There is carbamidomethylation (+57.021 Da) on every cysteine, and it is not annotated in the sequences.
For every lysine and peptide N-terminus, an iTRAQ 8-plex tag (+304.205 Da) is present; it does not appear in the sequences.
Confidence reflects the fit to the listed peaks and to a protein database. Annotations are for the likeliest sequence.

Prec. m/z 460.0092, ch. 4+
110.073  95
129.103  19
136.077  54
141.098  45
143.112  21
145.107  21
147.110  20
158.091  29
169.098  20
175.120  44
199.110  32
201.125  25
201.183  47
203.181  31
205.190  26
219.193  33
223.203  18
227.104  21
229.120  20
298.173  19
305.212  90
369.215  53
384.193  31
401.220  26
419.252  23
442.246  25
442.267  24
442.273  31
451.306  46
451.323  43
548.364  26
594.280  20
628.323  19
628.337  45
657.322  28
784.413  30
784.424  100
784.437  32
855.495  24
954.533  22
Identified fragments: b5+ (784.424); imm. H (110.073); cleaved tag (305.212); b3+ (628.337); y1+ (175.120); b1+ (442.273); y3-NH3+ (384.193); y1-NH3+ (158.091); y6+ (657.322); y3+ (401.220); b6++ (442.246); b7+ (954.533)
Interpretation: HADVGVALLANAPER
Confidence: 99%
Could also be: none
Modifications: only the fixed ones | Elemental formula: C73[13C]7H133N24[15N]O24 | Theoretical neutral mass: 1836.0160 Da | Precursor error: -4.5 ppm | Share of listed intensity explained: 41% | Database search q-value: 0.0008 | Source protein: ATPase 13A1 (ATP13A1, A0ABI8AR78) | Species: Felis catus | Precursor neutral mass: 1836.008 Da | Residues whose order the peaks leave open: A2-D3, V4-G5, A10-A12, P13-E14

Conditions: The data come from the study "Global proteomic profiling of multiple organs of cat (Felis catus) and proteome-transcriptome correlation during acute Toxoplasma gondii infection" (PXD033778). Organism: Felis catus. Sample details: time: 7 days post-infection. The sample was digested using trypsin. MS used: TripleTOF 5600.